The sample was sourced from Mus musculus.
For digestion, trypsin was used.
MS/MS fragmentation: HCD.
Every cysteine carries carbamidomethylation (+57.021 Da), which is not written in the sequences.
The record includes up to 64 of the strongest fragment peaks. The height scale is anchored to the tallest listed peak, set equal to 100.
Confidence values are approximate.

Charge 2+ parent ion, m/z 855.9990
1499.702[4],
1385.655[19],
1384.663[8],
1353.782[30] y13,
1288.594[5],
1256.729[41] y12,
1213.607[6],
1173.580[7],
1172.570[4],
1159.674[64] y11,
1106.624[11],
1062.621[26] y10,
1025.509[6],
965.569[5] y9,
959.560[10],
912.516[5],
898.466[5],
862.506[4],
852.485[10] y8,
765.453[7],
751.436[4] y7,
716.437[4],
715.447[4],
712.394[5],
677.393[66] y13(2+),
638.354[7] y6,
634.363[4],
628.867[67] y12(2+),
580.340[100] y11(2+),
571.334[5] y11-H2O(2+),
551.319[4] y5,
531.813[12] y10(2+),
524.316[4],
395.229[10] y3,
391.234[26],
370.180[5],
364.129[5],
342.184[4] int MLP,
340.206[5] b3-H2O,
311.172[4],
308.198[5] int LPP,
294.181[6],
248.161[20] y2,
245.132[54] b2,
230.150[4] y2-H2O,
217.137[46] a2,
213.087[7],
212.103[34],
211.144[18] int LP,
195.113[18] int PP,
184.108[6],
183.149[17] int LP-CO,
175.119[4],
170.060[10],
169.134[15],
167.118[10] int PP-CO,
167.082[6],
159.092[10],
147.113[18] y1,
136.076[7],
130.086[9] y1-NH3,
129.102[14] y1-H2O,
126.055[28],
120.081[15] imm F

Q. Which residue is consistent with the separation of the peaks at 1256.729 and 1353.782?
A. Difference 97.053, in line with proline (P) (residue mass 97.053).

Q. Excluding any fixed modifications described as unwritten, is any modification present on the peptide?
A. Nope.

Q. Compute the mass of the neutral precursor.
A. M = (m/z − 1.00728) × 2 = 1709.983 Da.

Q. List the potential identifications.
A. LMLPPPPLTISGVFTK - 0.99

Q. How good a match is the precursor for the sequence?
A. Since the calculated m/z is 855.9968, the error works out to +2.6 ppm.

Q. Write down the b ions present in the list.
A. b2.

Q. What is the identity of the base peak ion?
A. Peak m/z 580.340 -> y11(2+): the last 11 residues (PPLTISGVFTK), charge 2+.